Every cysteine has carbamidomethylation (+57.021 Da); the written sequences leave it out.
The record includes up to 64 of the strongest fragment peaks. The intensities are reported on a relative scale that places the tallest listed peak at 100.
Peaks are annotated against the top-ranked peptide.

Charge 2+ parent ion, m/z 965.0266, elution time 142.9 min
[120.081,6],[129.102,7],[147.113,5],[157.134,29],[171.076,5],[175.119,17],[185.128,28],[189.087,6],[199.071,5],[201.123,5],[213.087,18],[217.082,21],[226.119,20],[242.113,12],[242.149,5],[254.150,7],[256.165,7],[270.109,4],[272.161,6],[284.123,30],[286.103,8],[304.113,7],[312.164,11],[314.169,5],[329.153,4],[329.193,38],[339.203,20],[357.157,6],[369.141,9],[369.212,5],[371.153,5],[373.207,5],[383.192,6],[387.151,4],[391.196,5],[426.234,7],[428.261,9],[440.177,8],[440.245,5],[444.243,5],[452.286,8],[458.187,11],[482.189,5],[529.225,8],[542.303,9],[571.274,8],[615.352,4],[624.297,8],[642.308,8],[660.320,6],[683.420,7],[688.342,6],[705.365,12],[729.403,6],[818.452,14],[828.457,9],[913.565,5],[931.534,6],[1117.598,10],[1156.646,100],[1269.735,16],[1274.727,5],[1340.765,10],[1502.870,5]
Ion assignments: y1 = 175.119, y3 = 329.193, y4 = 428.261, y5 = 542.303, y6 = 705.365, y7 = 818.452, y8 = 931.534, y10 = 1156.646, y11 = 1269.735, y12 = 1340.765, b2 = 185.128, b3 = 272.161, b7 = 660.320, y3-NH3 = 312.164, y6-NH3 = 688.342, b3-H2O = 254.150, b4-H2O = 383.192, b6-H2O = 571.274, b7-H2O = 642.308, a2 = 157.134, int ST-H2O = 171.076, int ST = 189.087, int SE-H2O = 199.071, int IS = 201.123, int SE = 217.082, int PQ = 226.119, int QI = 242.149, int SES-H2O = 286.103, int SES = 304.113, int LPQ = 339.203, int STAL = 373.207, int LYN = 391.196, int LPQI = 452.286, int PQILY = 615.352
Shortlist:
  AISESTALPQILYNVPGR (99%)
Mods: none
Theoretical neutral mass: 1928.0367 Da
Precursor error: +1.0 ppm
Matched intensity: 67%
Backbone bonds with an ion: 12 of 17
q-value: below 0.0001
From protein: 4-hydroxy-tetrahydrodipicolinate synthase (dapA, B4EY78)
Order not fixed by the main ion series: A1-I2, E4-T6, P9-Q10, P16-G17

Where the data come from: The study covers Candida albicans and Proteus mirabilis HI4320. Sample conditions: strain: HI4320; medium: KBM cell culture medium; treatment: none (unconditioned medium); time: 5 h. Digestion enzyme: trypsin. Instrument for these spectra: Q Exactive HF.